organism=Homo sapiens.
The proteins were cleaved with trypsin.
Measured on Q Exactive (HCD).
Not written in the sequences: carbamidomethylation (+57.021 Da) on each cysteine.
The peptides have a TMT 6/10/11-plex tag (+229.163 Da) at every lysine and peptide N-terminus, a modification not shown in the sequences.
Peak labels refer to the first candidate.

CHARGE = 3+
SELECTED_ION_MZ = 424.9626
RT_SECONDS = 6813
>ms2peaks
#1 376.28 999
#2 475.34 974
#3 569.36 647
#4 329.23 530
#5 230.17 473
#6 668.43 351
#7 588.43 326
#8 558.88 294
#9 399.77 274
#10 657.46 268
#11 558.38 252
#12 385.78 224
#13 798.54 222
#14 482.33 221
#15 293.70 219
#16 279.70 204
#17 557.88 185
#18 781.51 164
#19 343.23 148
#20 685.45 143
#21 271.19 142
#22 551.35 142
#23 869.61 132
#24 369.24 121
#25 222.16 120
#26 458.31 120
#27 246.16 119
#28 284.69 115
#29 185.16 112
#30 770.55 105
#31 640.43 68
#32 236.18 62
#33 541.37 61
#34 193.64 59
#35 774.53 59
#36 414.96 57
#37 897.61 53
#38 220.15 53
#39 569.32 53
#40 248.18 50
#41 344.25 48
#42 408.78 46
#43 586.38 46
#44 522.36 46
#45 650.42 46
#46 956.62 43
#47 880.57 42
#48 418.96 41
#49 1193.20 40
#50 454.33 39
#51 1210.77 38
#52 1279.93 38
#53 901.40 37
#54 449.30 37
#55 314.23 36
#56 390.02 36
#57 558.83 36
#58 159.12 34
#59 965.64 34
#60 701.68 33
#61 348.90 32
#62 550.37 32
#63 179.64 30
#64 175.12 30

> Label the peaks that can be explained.
- 376.28: y1
- 475.34: y2
- 588.43: y3
- 344.25: y4(2+)
- 774.53: y5
- 193.64: b1(2+)
- 586.38: b3
- 293.70: b3(2+)
- 685.45: b4
- 343.23: b4(2+)
- 798.54: b5
- 399.77: b5(2+)
- 897.61: b6
- 449.30: b6(2+)
- 458.31: y2-NH3
- 482.33: b2-NH3
- 569.36: b3-NH3
- 284.69: b3-H2O(2+)
- 668.43: b4-NH3
- 781.51: b5-NH3
- 880.57: b6-NH3
- 657.46: a4
- 770.55: a5
- 869.61: a6
- 418.96: precursor-H2O(3+)
- 230.17: whole tag

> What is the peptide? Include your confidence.
RLSVLVK
Est. probability: 98%
Also possible: none close